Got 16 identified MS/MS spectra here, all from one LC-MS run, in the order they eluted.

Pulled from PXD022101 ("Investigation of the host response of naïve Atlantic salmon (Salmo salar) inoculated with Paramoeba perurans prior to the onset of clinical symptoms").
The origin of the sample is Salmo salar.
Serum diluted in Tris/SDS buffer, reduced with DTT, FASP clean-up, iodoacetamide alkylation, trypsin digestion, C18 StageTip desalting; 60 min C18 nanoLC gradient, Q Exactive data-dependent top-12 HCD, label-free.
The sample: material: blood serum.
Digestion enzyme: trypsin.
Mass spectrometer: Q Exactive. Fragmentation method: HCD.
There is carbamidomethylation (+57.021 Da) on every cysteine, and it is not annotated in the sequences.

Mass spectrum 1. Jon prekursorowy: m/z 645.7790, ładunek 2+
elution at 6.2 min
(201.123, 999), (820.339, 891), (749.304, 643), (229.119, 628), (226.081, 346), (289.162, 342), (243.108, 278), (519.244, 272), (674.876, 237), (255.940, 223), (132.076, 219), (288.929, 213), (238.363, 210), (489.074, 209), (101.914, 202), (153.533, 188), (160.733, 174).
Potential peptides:
* VENQADDTENR - 99%
Cleavages seen: 5 of 10
Protein: Apolipoprotein B-100 (LOC106571178, A0A1S3M854)
Order not shown by the fragments: V1-E2, N3-Q4, T8-E9, N10-R11
Matched peaks: {"201.123": "a2", "820.339": "y7", "749.304": "y6", "229.119": "b2", "289.162": "y2", "243.108": "int NQ", "519.244": "y4"}

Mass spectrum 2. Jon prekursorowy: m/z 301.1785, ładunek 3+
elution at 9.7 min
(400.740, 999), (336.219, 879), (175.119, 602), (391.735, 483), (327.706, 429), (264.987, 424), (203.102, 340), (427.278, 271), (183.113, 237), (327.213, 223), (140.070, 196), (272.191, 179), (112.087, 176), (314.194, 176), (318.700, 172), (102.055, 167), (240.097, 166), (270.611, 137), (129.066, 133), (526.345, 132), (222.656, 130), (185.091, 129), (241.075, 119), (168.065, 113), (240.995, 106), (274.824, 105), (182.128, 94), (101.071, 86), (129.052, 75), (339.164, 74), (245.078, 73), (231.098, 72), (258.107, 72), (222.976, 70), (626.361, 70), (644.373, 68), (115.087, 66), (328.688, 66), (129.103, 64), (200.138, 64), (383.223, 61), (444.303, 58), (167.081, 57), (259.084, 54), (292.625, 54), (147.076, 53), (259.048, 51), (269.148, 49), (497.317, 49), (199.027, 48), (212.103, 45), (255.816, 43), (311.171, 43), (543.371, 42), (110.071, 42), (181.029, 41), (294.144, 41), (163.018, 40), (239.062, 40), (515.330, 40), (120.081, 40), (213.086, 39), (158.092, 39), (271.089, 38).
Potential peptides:
* TEQVLRR - 99%
Cleavages seen: 5 of 6
Protein: Plasminogen (plg, A0A1S3S8H0)
Order not shown by the fragments: L5-R6
Matched peaks: {"400.740": "y6++", "336.219": "y5++", "175.119": "y1", "391.735": "y6-H2O++", "327.706": "y5-NH3++", "203.102": "a2", "427.278": "y3-NH3", "272.191": "y4++", "112.087": "imm. R-NH3", "314.194": "y2-NH3", "102.055": "imm. E", "240.097": "int EQ-H2O", "526.345": "y4-NH3", "222.656": "y3++", "101.071": "imm. Q", "231.098": "b2", "258.107": "int EQ", "444.303": "y3", "497.317": "int QVLR", "543.371": "y4", "213.086": "b2-H2O", "158.092": "y1-NH3"}

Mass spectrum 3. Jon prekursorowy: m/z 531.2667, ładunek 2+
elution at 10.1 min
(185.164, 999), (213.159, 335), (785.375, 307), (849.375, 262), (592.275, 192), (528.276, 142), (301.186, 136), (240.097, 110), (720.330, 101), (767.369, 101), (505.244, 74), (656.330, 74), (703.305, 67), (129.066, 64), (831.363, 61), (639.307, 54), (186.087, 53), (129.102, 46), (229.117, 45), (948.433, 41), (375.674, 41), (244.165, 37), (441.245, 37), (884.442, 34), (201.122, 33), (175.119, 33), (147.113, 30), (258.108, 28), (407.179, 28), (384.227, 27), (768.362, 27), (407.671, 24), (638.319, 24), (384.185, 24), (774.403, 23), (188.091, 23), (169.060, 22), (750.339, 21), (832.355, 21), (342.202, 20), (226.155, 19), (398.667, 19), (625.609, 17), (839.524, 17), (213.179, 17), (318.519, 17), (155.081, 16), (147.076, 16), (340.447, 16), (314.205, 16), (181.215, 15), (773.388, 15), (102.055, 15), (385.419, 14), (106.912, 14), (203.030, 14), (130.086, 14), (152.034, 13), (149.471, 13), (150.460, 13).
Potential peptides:
* LVEQSGM(+15.99)GPK - 99%
Cleavages seen: 7 of 9
Protein: Leucine-rich repeat-containing protein DDB_G0290503 isoform X1 (LOC106569441, A0ABM3CUI0)
Order not shown by the fragments: L1-V2, G6-M7
Matched peaks: {"185.164": "a2", "213.159": "b2", "785.375": "y8-CH4SO", "849.375": "y8", "592.275": "y6", "528.276": "y6-CH4SO", "301.186": "y3", "240.097": "int EQ-H2O", "720.330": "y7", "505.244": "y5", "656.330": "y7-CH4SO", "703.305": "y7-NH3", "831.363": "y8-H2O", "129.102": "y1-H2O", "229.117": "int VE", "244.165": "y2", "441.245": "y5-CH4SO", "884.442": "y9-CH4SO", "201.122": "int VE-CO", "147.113": "y1", "258.108": "int EQ", "832.355": "y8-NH3", "342.202": "b3", "226.155": "y2-H2O", "155.081": "int GP", "314.205": "a3", "102.055": "imm. E", "130.086": "y1-NH3"}

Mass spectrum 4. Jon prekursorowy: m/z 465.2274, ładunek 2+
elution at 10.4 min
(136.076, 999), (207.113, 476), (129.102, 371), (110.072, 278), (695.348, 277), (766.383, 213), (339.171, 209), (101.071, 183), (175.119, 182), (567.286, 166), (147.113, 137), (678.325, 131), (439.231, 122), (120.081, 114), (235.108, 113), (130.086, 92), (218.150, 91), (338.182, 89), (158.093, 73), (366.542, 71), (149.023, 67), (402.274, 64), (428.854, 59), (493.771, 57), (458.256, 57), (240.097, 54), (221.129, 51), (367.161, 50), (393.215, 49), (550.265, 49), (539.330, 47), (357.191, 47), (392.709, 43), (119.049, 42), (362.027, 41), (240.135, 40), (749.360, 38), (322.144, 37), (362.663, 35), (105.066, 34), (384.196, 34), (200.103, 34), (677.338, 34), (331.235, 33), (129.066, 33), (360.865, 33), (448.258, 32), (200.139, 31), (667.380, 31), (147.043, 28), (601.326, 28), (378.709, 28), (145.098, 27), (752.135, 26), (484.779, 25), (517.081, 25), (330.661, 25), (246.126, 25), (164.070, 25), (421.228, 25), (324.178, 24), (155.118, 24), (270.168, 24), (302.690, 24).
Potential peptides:
* YAQQTYR - 99%
Cleavages seen: 6 of 6
Order not shown by the fragments: none
Matched peaks: {"136.076": "imm. Y", "207.113": "a2", "695.348": "y5", "766.383": "y6", "339.171": "y5-H2O++", "101.071": "imm. Q", "175.119": "y1", "567.286": "y4", "678.325": "y5-NH3", "439.231": "y3", "235.108": "b2", "338.182": "y2", "158.093": "y1-NH3", "550.265": "y4-NH3", "749.360": "y6-NH3", "200.103": "int AQ", "677.338": "y5-H2O"}

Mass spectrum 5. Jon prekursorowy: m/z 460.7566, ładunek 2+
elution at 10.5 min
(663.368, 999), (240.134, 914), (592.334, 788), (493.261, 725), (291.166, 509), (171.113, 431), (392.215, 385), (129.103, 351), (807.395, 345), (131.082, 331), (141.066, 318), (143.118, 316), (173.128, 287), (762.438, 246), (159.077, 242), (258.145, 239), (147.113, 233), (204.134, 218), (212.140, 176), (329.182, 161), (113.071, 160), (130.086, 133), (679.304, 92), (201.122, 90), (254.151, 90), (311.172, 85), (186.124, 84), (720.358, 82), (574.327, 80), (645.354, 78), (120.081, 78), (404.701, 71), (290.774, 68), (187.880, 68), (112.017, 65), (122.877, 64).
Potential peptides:
* GTVAVTTSGK - 99%
Cleavages seen: 8 of 9
Protein: Plasminogen (plg, A0A1S3S8H0)
Order not shown by the fragments: G1-T2
Matched peaks: {"663.368": "y7", "240.134": "b3-H2O", "592.334": "y6", "493.261": "y5", "291.166": "y3", "171.113": "int VA", "392.215": "y4", "129.103": "y1-H2O", "131.082": "a2", "141.066": "b2-H2O", "143.118": "int VA-CO", "173.128": "int TV-CO", "762.438": "y8", "159.077": "b2", "258.145": "b3", "147.113": "y1", "204.134": "y2", "329.182": "b4", "130.086": "y1-NH3", "201.122": "int TV", "311.172": "b4-H2O", "186.124": "y2-H2O", "574.327": "y6-H2O", "645.354": "y7-H2O"}

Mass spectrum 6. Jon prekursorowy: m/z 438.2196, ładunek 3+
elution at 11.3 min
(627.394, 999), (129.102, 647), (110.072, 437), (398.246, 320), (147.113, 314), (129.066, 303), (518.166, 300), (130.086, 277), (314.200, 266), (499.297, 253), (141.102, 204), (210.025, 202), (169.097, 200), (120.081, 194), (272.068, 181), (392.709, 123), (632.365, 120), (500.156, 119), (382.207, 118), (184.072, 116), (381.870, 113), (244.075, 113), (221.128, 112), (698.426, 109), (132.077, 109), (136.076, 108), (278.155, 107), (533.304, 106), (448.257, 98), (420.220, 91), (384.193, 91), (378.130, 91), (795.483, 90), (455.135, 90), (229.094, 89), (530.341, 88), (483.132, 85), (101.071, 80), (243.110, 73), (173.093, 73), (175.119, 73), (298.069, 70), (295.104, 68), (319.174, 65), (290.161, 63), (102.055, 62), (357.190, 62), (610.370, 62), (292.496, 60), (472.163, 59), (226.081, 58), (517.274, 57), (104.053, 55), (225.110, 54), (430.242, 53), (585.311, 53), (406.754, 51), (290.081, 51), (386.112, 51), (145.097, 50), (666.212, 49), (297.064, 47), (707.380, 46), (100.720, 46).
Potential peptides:
* ECNNPAPLRGGK - 99%
Cleavages seen: 6 of 11
Protein: Complement component C6 (CO6, C0H9G0)
Order not shown by the fragments: E1-C2, L8-G11
Matched peaks: {"627.394": "y6", "129.102": "y1-H2O", "398.246": "y8++", "147.113": "y1", "518.166": "b4", "130.086": "y1-NH3", "314.200": "y6++", "272.068": "b2-H2O", "500.156": "b4-H2O", "698.426": "y7", "795.483": "y8", "530.341": "y5", "102.055": "a1", "610.370": "y6-NH3", "290.081": "b2", "386.112": "b3-H2O"}

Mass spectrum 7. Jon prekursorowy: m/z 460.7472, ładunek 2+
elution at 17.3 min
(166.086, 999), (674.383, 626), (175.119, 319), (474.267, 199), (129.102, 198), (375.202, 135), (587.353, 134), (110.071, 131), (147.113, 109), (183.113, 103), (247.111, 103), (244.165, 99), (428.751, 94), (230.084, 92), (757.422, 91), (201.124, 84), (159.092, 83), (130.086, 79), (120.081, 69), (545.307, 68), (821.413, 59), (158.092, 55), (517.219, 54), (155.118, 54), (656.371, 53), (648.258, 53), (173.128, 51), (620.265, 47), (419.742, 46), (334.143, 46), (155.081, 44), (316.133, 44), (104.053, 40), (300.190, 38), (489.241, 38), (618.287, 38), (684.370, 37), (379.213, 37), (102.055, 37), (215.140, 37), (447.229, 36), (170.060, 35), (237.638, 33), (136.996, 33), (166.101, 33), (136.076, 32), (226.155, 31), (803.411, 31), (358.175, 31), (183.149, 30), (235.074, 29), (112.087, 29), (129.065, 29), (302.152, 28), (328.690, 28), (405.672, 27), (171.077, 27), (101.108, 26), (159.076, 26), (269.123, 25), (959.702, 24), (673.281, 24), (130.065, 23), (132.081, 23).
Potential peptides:
* VM(+15.99)SLVAER - 99%
Cleavages seen: 6 of 7
Protein: Complement C4 (LOC106573398, A0ABM3EVL7)
Order not shown by the fragments: A6-E7
Matched peaks: {"674.383": "y6", "175.119": "y1", "474.267": "y4", "375.202": "y3", "587.353": "y5", "183.113": "b2-CH4SO", "247.111": "b2", "428.751": "prec-CH4SO++", "757.422": "y7-CH4SO", "821.413": "y7", "158.092": "y1-NH3", "656.371": "y6-H2O", "334.143": "b3", "316.133": "b3-H2O", "104.053": "imm. M", "300.190": "int SLV", "102.055": "imm. E", "447.229": "b4", "237.638": "y4++", "803.411": "y7-H2O", "358.175": "y3-NH3", "112.087": "imm. R-NH3", "328.690": "y6-H2O++"}

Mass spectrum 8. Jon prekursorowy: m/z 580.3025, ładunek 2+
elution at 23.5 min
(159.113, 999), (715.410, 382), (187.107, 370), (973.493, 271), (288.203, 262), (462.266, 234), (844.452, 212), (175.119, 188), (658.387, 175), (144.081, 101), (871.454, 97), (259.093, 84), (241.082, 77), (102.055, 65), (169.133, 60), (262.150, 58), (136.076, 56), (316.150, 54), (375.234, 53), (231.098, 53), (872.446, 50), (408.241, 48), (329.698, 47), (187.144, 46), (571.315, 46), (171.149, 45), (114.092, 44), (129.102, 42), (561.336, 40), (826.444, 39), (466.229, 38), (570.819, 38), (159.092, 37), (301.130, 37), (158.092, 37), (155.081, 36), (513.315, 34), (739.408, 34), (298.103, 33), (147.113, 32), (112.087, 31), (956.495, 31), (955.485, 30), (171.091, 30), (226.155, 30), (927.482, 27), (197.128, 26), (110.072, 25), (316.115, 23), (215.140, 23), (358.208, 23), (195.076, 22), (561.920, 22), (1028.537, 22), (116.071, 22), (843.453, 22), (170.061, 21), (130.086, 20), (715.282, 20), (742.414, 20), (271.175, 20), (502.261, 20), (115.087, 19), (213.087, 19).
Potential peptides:
* SVEEGPVSLSR - 99%
Cleavages seen: 9 of 10
Protein: Uncharacterized protein si:ch211-183d21.1 (si:ch211-183d21.1, A0A1S3NFZ3)
Order not shown by the fragments: S1-V2
Matched peaks: {"159.113": "a2", "715.410": "y7", "187.107": "b2", "973.493": "y9", "462.266": "y4", "844.452": "y8", "175.119": "y1", "658.387": "y6", "259.093": "int EE", "241.082": "int EE-H2O", "102.055": "imm. E", "169.133": "int PV-CO", "262.150": "y2", "316.150": "b3", "375.234": "y3", "231.098": "int EE-CO", "329.698": "y6++", "561.336": "y5", "826.444": "y8-H2O", "158.092": "y1-NH3", "155.081": "int GP", "298.103": "int EEG-H2O", "112.087": "imm. R-NH3", "956.495": "y9-H2O 13C", "955.485": "y9-H2O", "197.128": "int PV", "316.115": "int EEG", "358.208": "y7++"}

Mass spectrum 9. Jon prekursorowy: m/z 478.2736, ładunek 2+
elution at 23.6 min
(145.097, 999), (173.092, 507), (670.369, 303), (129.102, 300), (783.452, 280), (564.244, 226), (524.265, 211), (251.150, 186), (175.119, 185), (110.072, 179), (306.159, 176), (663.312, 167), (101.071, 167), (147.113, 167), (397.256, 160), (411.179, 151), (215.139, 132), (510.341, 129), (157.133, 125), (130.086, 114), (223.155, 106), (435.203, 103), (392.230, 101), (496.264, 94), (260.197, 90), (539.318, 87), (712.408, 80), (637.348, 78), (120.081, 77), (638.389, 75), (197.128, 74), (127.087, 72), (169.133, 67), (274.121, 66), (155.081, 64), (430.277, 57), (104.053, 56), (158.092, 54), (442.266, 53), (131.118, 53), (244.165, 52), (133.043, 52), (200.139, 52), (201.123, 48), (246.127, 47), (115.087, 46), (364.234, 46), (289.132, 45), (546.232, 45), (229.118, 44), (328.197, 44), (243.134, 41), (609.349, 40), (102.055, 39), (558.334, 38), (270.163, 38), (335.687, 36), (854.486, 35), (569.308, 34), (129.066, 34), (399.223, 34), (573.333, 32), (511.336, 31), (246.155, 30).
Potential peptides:
* TALCLHIK - 99%
Cleavages seen: 7 of 7
Protein: Hepatocyte growth factor-like protein (LOC106582772, A0A1S3P228)
Order not shown by the fragments: none
Matched peaks: {"145.097": "a2", "173.092": "b2", "670.369": "y5", "129.102": "y1-H2O", "783.452": "y6", "524.265": "int LCLH", "251.150": "int LH", "110.072": "imm. H", "147.113": "y1", "397.256": "y3", "411.179": "int CLH", "510.341": "y4", "130.086": "y1-NH3", "223.155": "int LH-CO", "392.230": "y6++", "260.197": "y2", "274.121": "int LC", "155.081": "b2-H2O", "133.043": "imm. C(cam)", "246.127": "int LC-CO", "364.234": "int LHI", "335.687": "y5++", "854.486": "y7"}

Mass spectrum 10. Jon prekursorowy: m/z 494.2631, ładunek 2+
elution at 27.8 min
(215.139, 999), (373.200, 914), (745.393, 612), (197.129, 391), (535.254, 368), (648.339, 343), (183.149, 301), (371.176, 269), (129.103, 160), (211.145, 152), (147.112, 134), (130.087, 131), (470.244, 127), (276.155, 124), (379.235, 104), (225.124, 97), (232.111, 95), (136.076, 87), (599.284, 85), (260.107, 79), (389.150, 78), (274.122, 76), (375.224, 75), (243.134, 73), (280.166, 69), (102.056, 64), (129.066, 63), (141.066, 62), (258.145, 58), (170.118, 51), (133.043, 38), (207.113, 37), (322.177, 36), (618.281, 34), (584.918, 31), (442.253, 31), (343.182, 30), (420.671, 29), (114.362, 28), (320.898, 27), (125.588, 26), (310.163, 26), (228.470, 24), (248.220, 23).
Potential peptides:
* ELPLCVEK - 99%
Cleavages seen: 6 of 7
Protein: Complement factor H-like (LOC106598656, A0ABM3EHC4)
Order not shown by the fragments: E1-L2
Matched peaks: {"215.139": "a2", "373.200": "y6++", "745.393": "y6", "535.254": "y4", "648.339": "y5", "183.149": "int LP-CO", "371.176": "int PLC", "129.103": "y1-H2O", "211.145": "int LP", "147.112": "y1", "130.087": "y1-NH3", "470.244": "int PLCV", "276.155": "y2", "225.124": "b2-H2O", "232.111": "int CV-CO", "599.284": "int PLCVE", "260.107": "int CV", "389.150": "int CVE", "274.122": "int LC", "375.224": "y3", "243.134": "b2", "102.056": "a1", "258.145": "y2-H2O", "133.043": "imm. C(cam)", "322.177": "b3-H2O"}

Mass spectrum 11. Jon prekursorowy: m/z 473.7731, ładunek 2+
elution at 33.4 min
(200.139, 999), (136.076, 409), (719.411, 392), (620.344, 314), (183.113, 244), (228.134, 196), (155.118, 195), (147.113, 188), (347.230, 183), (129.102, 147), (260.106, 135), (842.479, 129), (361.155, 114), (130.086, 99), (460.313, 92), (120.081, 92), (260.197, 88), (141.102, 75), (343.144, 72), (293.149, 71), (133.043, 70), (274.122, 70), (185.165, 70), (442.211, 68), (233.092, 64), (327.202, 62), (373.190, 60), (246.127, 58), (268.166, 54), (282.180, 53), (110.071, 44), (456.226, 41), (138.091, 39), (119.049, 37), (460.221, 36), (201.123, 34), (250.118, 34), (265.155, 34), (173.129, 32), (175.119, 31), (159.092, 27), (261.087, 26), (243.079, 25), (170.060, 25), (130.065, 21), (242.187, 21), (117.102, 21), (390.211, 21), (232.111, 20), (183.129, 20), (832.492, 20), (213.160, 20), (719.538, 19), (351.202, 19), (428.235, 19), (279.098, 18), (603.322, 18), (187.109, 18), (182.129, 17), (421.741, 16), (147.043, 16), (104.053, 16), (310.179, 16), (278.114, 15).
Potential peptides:
* NLVCLSLK - 99%
Cleavages seen: 7 of 7
Protein: Complement C1q subcomponent subunit B (C1QB, C0HBS7)
Order not shown by the fragments: none
Matched peaks: {"200.139": "a2", "719.411": "y6", "620.344": "y5", "183.113": "int LS-H2O", "228.134": "b2", "147.113": "y1", "347.230": "y3", "129.102": "y1-H2O", "260.106": "int VC", "361.155": "int CLS", "130.086": "y1-NH3", "460.313": "y4", "260.197": "y2", "343.144": "int CLS-H2O", "133.043": "imm. C(cam)", "274.122": "int CL", "185.165": "int LV-CO", "327.202": "b3", "373.190": "int LVC", "246.127": "int CL-CO", "460.221": "int VCLS", "201.123": "int LS", "173.129": "int LS-CO", "242.187": "y2-H2O", "232.111": "int VC-CO", "832.492": "y7", "213.160": "int LV", "351.202": "y6-H2O++", "603.322": "y5-NH3", "310.179": "b3-NH3"}

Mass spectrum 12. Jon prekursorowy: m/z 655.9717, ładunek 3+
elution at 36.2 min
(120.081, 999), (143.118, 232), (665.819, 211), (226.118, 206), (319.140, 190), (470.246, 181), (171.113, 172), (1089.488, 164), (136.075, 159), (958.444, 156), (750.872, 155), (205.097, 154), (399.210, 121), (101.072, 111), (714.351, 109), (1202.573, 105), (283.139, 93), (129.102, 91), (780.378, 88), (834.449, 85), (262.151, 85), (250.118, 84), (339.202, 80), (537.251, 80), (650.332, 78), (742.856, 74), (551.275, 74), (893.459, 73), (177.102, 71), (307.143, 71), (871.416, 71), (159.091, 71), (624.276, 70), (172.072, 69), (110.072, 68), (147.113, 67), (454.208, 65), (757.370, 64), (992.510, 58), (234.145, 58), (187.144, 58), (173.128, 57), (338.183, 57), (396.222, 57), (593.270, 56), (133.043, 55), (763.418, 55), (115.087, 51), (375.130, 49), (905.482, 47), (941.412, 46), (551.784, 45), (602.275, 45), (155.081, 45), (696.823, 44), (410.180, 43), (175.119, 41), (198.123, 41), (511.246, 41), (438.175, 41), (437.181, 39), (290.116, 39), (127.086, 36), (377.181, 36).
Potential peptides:
* FGNYGPQLMSNTWAHSR - 99%
Cleavages seen: 14 of 16
Protein: Inter-alpha-trypsin inhibitor heavy chain H3 (LOC106582936, A0A1S3P3C3)
Order not shown by the fragments: F1-G2, T12-W13
Matched peaks: {"120.081": "imm. F", "665.819": "y11++", "226.118": "int PQ", "319.140": "b3", "470.246": "y4", "1089.488": "y9", "136.075": "imm. Y", "958.444": "y8", "205.097": "b2", "399.210": "y3", "101.072": "imm. Q", "714.351": "y12++", "1202.573": "y10", "283.139": "int GPQ", "262.151": "y2", "339.202": "int PQL", "742.856": "y13++", "177.102": "a2", "871.416": "y7", "159.091": "imm. W", "172.072": "int GN", "110.072": "imm. H", "757.370": "y6", "396.222": "int GPQL", "155.081": "int GP", "175.119": "y1", "198.123": "int PQ-CO", "127.086": "int GP-CO"}

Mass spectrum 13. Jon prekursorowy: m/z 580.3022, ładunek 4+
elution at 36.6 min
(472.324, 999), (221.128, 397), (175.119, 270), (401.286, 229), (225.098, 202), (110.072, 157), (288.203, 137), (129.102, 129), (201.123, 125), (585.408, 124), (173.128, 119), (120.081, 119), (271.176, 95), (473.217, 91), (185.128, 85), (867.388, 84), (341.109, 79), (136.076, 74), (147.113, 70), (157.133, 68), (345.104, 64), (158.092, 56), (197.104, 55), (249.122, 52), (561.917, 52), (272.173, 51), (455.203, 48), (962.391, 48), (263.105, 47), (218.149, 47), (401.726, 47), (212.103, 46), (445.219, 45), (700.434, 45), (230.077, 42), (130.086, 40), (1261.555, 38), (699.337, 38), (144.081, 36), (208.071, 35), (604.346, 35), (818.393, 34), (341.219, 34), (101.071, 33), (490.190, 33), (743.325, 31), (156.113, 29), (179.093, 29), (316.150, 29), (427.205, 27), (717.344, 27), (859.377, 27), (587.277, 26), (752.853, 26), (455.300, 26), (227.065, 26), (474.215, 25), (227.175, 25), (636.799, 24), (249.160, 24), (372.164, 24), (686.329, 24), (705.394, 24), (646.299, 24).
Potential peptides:
* TFSHPNYDKVTVDNDIALLR - 99%
Cleavages seen: 10 of 19
Protein: Vitamin K-dependent protein C (proc, A0A1S3LUK3)
Order not shown by the fragments: T1-F2, S3-H4, P5-D8, K9-D13
Matched peaks: {"472.324": "y4", "221.128": "a2", "175.119": "y1", "401.286": "y3", "225.098": "int SH", "110.072": "imm. H", "288.203": "y2", "201.123": "int VT", "585.408": "y5", "173.128": "int VT-CO", "120.081": "imm. F", "271.176": "y2-NH3", "473.217": "b4", "185.128": "int IA", "867.388": "b15++", "136.076": "imm. Y", "157.133": "int IA-CO", "345.104": "int DND", "158.092": "y1-NH3", "197.104": "int SH-CO", "249.122": "b2", "455.203": "b4-H2O", "962.391": "b8", "212.103": "int PN", "445.219": "a4", "700.434": "y6", "230.077": "int DN", "490.190": "int PNYD", "316.150": "int TVD", "752.853": "b13++", "455.300": "y4-NH3", "227.175": "int LL", "636.799": "b11-H2O++", "372.164": "int FSH"}

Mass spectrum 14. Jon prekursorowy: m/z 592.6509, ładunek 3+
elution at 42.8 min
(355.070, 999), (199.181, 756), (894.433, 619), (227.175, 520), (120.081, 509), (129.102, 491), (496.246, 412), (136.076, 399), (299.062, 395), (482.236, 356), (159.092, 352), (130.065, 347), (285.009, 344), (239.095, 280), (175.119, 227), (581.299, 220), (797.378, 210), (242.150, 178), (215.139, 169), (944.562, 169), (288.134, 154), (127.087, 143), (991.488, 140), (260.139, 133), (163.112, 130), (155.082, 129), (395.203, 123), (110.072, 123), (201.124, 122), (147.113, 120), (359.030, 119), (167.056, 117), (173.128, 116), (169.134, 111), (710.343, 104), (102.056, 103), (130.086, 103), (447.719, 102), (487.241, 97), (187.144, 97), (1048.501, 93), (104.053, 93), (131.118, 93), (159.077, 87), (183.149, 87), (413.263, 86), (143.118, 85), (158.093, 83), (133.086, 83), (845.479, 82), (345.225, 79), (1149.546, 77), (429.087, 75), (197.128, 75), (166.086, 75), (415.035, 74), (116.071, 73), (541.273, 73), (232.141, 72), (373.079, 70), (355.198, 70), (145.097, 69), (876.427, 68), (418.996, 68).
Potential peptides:
* IIITWTGPPSEVSGYR - 99%
Cleavages seen: 11 of 15
Order not shown by the fragments: I3-W5, G14-Y15
Matched peaks: {"199.181": "a2", "894.433": "y8", "227.175": "b2", "496.246": "y9++", "136.076": "imm. Y", "482.236": "y4", "159.092": "imm. W", "175.119": "y1", "581.299": "y5", "797.378": "y7", "215.139": "int IT", "288.134": "int TW", "127.087": "int GP-CO", "991.488": "y9", "260.139": "int TW-CO", "155.082": "int GP", "395.203": "y3", "710.343": "y6", "102.056": "imm. E", "447.719": "y8++", "487.241": "y9-H2O++", "187.144": "int IT-CO", "1048.501": "y10", "159.077": "int TG", "158.093": "y1-NH3", "1149.546": "y11", "197.128": "int IT-H2O", "876.427": "y8-H2O"}

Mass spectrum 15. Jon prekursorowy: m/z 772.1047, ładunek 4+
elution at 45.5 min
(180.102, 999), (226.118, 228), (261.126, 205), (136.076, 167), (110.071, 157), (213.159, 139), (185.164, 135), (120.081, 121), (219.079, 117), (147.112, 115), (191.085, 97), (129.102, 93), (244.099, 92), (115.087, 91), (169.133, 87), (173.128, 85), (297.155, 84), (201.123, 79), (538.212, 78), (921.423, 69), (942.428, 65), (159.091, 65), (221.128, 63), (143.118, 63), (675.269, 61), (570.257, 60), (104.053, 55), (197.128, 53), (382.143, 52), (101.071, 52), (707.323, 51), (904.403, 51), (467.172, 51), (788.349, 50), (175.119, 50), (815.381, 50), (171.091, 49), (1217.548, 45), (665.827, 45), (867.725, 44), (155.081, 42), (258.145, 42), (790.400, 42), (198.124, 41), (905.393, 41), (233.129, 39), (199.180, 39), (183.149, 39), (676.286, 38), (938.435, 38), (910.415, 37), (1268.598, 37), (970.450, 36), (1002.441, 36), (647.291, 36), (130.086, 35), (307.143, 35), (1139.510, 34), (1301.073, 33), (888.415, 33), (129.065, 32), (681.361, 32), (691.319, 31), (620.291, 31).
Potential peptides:
* IM(+15.99)PQASFDQLHM(+15.99)VSETVHDVLHACCK - 90%
Cleavages seen: 9 of 25
Order not shown by the fragments: I1-M2, P3-V17, D19-V20
Matched peaks: {"261.126": "b2", "110.071": "imm. H", "120.081": "imm. F", "147.112": "y1", "129.102": "y1-H2O", "297.155": "int PQA", "538.212": "y4", "942.428": "y24+++", "675.269": "y5", "570.257": "y9++", "104.053": "imm. M", "197.128": "b2-CH4SO", "101.071": "imm. Q", "707.323": "b12-H2O++", "467.172": "y3", "788.349": "y6", "233.129": "a2", "1002.441": "y8", "130.086": "y1-NH3", "307.143": "y2", "1139.510": "y9"}

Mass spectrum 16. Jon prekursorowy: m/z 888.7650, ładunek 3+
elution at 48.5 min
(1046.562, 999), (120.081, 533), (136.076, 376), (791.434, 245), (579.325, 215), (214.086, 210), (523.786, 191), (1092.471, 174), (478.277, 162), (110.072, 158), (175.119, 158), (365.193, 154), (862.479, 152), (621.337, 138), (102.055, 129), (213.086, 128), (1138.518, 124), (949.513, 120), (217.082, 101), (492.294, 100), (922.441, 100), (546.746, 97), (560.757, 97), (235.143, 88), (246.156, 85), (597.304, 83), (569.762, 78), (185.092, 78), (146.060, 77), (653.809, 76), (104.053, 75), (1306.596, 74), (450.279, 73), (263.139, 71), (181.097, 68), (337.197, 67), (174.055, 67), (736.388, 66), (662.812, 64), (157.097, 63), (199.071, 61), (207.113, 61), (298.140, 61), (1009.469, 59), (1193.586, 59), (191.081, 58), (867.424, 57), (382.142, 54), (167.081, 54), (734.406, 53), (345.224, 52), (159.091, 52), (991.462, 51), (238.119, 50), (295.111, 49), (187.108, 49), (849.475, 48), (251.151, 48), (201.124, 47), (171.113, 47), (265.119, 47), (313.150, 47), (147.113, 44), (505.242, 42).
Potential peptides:
* GGLHITPDMSEVSFM(+15.99)PSAGIEFVAR - 99%
Cleavages seen: 17 of 24
Order not shown by the fragments: G1-H4, P7-M9, V12-S13, G19-I20
Matched peaks: {"1046.562": "y10", "120.081": "imm. F", "791.434": "y7", "579.325": "b6", "523.786": "y10++", "478.277": "b5", "110.072": "imm. H", "175.119": "y1", "365.193": "b4", "862.479": "y8", "621.337": "y5", "102.055": "imm. E", "213.086": "int PD", "1138.518": "b11", "949.513": "y9", "217.082": "int SE", "492.294": "y4", "922.441": "b9", "560.757": "b11-H2O++", "246.156": "y2", "597.304": "y11++", "569.762": "b11++", "185.092": "int PS", "653.809": "b13-H2O++", "104.053": "imm. M", "1306.596": "b13-H2O", "450.279": "a5", "337.197": "a4", "662.812": "b13++", "157.097": "int PS-CO", "199.071": "int SE-H2O", "1009.469": "b10", "1193.586": "y11", "382.142": "int SFM(+15.99)", "167.081": "int PS-H2O", "345.224": "y3", "991.462": "b10-H2O", "295.111": "int FM(+15.99)", "187.108": "int VS", "251.151": "int LH", "171.113": "int GL", "313.150": "int PSAG", "505.242": "b10++"}